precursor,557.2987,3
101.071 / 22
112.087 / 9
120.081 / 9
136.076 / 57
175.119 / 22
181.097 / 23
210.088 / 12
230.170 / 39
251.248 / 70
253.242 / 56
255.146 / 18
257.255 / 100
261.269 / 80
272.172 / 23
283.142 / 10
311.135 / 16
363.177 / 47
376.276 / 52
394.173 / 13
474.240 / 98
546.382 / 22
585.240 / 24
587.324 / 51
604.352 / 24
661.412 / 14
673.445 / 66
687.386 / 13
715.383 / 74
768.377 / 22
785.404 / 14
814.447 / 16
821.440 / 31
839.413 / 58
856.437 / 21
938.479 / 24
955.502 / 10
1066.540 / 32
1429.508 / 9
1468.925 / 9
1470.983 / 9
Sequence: [TMT6plex]-EDIQVANNERPR
Match confidence: 99%
Molecular formula: C66[13C]4H117N22[15N]O24 | Calculated monoisotopic mass: 1668.8746 Da | Explained intensity: 43% | Cleavages seen: 7 of 11 | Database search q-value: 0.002 | Protein: Band 7 domain-containing protein (MGAL_10B077415, A0A8B6D7Q7) | Location: 195-206 | Measured neutral mass: 1668.874 Da
Peak assignments: immonium Q at 101.071, immonium R-NH3 at 112.087, y1+ at 175.119, tag ion at 230.170, y2-NH3+ at 255.146, y2+ at 272.172, b2+ at 474.240, b3+ at 587.324, a4+ at 687.386, b4+ at 715.383, y6-NH3+ at 768.377, y6+ at 785.404, b5+ at 814.447, y7-NH3+ at 839.413, y7+ at 856.437, y8-NH3+ at 938.479, y8+ at 955.502, y9-NH3+ at 1066.540

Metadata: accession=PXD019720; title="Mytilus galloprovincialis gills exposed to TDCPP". The sample was obtained from Mytilus galloprovincialis. Experimental condition: run type: fraction series; material: gills; mixed conditions: control, solvent control (acetone) and TDCPP 10 µg/L at 7 and 28 days; extract: high pH reversed-phase peptide fraction; fraction: fraction 1. Digestion was done with trypsin. What were the spectra measured on? LTQ Orbitrap Elite.